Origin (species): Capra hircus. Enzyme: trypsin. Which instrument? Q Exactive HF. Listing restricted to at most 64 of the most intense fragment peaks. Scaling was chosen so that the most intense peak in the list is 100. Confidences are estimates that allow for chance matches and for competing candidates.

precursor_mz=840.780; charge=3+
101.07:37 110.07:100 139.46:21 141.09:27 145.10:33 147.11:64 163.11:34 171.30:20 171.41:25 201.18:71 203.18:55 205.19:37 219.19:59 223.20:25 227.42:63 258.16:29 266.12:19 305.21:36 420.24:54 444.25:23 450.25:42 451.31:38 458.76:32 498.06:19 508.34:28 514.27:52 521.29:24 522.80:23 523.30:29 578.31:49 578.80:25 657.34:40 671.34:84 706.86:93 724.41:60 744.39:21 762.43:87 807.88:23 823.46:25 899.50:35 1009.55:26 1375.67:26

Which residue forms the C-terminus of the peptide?
Lysine (K).

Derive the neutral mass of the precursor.
By the relation M = (m/z − 1.00728) × 3, M is 2519.318 Da.

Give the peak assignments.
{"101.07": "imm Q", "110.07": "imm H", "266.12": "QH internal", "420.24": "b1", "450.25": "b5^2", "451.31": "y1", "508.34": "y2", "514.27": "b6^2", "521.29": "b2", "578.31": "b7^2", "671.34": "b9^2", "706.86": "b10^2", "724.41": "y4", "762.43": "b4", "899.50": "b5", "1009.55": "y6"}

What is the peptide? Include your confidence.
(+304.21)-DTIQHQQGEAVWVSEGK(+304.21)
Assignment confidence: 99%
Other candidates: none close

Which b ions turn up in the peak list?
b1, b2, b4, b5, b6, b7, b9 and b10.